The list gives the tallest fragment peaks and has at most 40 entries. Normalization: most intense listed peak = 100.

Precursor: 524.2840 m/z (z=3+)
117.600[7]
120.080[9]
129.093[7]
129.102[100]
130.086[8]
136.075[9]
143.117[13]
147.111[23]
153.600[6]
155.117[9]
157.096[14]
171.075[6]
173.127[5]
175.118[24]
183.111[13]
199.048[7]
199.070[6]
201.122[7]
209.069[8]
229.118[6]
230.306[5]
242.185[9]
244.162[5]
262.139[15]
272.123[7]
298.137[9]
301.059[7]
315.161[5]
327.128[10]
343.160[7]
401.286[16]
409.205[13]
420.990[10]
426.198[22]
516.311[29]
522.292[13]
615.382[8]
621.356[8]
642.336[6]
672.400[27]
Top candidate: GVLKEDQEGVDILR (prob. 99%)
Formula: C67H115N19O24
Explained intensity: 49%
Bonds covered: 7 of 13
Protein: Uncharacterized protein (NITMOv2_3627, A0A0K2GGQ6)
Residues whose order the peaks leave open: G1-V2, L3-D6, Q7-E8
Annotated peaks: 129.102 = a2, 157.096 = b2, 175.118 = y1, 201.122 = int. DI-28, 229.118 = int. DI, 242.185 = a3, 272.123 = int. GVD, 401.286 = y3, 516.311 = y4, 615.382 = y5, 642.336 = b6, 672.400 = y6

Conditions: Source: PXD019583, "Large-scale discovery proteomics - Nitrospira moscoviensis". Derived from Nitrospira moscoviensis. The sample: run type: fraction series; strain: M-1; genome: NZ_CP011801.1; material: cells; medium: NOB mineral salts medium with nitrite; setting: membrane bioreactor, steady state; extract: soluble protein fraction, high pH reversed-phase fractionated; fraction: high pH fraction 2. Protease for the digest: trypsin. Measurements were performed with Q Exactive as the instrument.